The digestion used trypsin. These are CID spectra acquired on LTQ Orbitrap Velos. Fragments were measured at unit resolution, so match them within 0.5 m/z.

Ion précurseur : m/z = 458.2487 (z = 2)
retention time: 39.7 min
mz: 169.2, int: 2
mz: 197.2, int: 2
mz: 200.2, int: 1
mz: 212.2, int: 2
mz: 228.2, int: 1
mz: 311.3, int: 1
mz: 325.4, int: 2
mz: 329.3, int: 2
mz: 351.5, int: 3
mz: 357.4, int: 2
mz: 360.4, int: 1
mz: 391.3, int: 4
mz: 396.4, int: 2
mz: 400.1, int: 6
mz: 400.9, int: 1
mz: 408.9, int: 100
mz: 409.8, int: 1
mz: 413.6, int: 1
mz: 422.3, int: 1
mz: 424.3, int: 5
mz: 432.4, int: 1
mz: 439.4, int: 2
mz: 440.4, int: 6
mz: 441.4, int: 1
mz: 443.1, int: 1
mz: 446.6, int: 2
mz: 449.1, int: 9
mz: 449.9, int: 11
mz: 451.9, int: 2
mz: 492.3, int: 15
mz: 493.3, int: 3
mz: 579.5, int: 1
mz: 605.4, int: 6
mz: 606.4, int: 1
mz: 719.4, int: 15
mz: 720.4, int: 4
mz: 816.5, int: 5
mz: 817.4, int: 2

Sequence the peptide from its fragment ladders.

The neutral mass is 914.483 Da for the 2+ precursor at m/z 458.2487.

From the C-terminus, the y series, with water plus one proton (19.018) as its origin:
y 391.3: +372.3 = a gap consistent with W + W
y 492.3: +101.0 = T
y 605.4: +113.1 = L/I
y 719.4: +114.0 = N
y 816.5: +97.1 = P
From the final y ion to the full peptide (MH+): 99.0 = V

Putting the steps together: VPNLT[gap 372.3]. This is not a full sequence. L is written for L/I.

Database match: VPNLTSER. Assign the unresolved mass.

372.3: SER, 372.176 by calculation
Peptide mass: 914.482 Da (calculated).

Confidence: very high
Interpreted peaks: 391.3 y3+ | 408.9 y7++ | 424.3 b4+ | 449.1 p-H2O++ | 492.3 y4+ | 493.3 y4+ 13C | 605.4 y5+ | 606.4 y5+ 13C | 719.4 y6+ | 720.4 y6+ 13C | 816.5 y7+ | 817.4 y7+ 13C